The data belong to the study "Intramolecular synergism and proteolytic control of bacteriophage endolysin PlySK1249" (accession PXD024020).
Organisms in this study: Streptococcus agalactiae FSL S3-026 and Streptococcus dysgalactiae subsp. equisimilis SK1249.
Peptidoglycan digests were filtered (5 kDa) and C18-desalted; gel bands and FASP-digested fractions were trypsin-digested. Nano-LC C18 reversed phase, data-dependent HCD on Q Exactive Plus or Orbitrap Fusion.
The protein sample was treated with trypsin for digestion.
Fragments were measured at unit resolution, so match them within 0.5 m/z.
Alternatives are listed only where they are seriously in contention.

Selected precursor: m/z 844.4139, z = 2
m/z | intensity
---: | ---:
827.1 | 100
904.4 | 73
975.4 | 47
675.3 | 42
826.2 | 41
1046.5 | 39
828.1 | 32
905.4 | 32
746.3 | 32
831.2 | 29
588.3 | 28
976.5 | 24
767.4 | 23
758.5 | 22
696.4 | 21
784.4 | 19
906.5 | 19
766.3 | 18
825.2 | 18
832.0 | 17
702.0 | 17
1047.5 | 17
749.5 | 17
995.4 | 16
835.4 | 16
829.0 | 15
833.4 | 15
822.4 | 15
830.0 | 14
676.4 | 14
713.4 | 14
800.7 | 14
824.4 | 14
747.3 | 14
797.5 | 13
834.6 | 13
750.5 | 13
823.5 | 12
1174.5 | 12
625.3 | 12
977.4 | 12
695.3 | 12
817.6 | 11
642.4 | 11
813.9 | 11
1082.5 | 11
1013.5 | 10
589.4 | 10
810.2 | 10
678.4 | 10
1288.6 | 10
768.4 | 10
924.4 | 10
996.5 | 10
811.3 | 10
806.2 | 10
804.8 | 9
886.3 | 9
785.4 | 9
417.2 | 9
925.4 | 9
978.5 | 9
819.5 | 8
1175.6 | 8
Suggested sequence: ATINNQAAGTASGNLER (confidence 0.90)
Matched intensity: 53%
Bond coverage: 11 of 16
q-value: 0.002
Protein match: Mid-cell-anchored protein Z (mapZ, A0A0H1UCY4)
Protein positions: 387-403
Protein's organism: Streptococcus agalactiae
Observed mass: 1686.813 Da
Stretches of unproven order: A1-T2, G9-T10, G13-N14, L15-R17
Assignments: {"y3": 417.2, "y5": 588.3, "y6": 675.3, "y7": 746.3, "y9": 904.4, "y10": 975.4, "y11": 1046.5, "y12": 1174.5, "y13": 1288.6, "y14²⁺": 702.0, "y15²⁺": 758.5, "b6": 642.4, "b7": 713.4, "b8": 784.4, "b11": 1013.5, "b6-NH3": 625.3, "b7-H2O": 695.3, "b8-H2O": 766.3, "b9-NH3": 824.4, "b10-H2O": 924.4, "b11-H2O": 995.4, "b12-H2O": 1082.5, "prec-H2O²⁺": 835.4, "y5 isotope": 589.4, "y6 isotope": 676.4, "y7 isotope": 747.3, "b8 isotope": 785.4, "y9 isotope": 905.4, "y10 isotope": 976.5, "b11-H2O isotope": 996.5, "y11 isotope": 1047.5, "y12 isotope": 1175.6}